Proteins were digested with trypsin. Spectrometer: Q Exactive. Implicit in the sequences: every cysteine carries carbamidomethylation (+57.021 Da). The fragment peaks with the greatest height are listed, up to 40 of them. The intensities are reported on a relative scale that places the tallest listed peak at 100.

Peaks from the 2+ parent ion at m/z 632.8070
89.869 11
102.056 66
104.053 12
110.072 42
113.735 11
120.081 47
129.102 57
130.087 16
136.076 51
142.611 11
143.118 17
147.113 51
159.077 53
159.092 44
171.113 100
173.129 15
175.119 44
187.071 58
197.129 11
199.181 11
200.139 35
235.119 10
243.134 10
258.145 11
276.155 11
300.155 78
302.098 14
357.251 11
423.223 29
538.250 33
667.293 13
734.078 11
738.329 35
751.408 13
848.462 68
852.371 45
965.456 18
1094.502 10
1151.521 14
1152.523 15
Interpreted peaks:
147.113,y1 +K
276.155,y2 +E
423.223,y3 +F
538.250,y4 +D
667.293,y5 +E
738.329,y6 +A
852.371,y7 +N
965.456,y8 +L
1094.502,y9 +E
1151.521,y10 +G
171.113,b2 +IG
300.155,b3 +E
129.102,y1-H2O
130.087,y1-NH3
258.145,y2-H2O
143.118,a2
159.077,internal-GE-CO
187.071,internal-GE
243.134,internal-EL
102.056,imm. E
120.081,imm. F
1152.523,y10 isotope
Proposed sequence: IGELNAEDFEK, 0.99
Elemental formula: C55H85N13O21; Monoisotopic mass: 1263.5983 Da; Precursor mass error: +0.9 ppm; Share of listed intensity explained: 65%; Bonds covered: 10 of 10; Observed mass: 1263.599 Da; Order not shown by the fragments: none